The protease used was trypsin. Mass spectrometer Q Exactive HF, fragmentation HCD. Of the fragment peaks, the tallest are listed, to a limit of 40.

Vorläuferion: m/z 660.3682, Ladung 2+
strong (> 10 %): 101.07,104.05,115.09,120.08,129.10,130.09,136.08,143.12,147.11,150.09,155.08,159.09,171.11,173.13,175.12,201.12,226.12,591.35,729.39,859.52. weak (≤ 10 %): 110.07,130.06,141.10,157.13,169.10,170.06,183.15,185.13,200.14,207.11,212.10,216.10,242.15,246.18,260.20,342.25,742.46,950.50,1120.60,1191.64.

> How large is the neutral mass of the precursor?
Result 1318.722 Da; calc: (m/z − 1.00728) × 2.

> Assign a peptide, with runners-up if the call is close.
KAGIMLDPTFVK
Confidence: probable
Competing matches: none

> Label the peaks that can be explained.
imm M (104.05); imm F (120.08); y(1)-H2O (129.10); y(1)-NH3 (130.09); y(1) (147.11); b(2) (200.14); internal AGI (242.15); y(2) (246.18); y(5) (591.35); b(7) (729.39); y(8) (950.50); y(10) (1120.60); y(11) (1191.64)

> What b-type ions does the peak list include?
b2 and b7.

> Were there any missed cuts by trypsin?
The missed-cleavage count is 1, with no cut after K1.

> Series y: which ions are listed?
y1, y2, y5, y8, y10 and y11.

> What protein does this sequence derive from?
Glyceraldehyde-3-phosphate dehydrogenase (GAPDH, T2B2L6), residues 278 to 289; number of other genes with the same peptide: 6.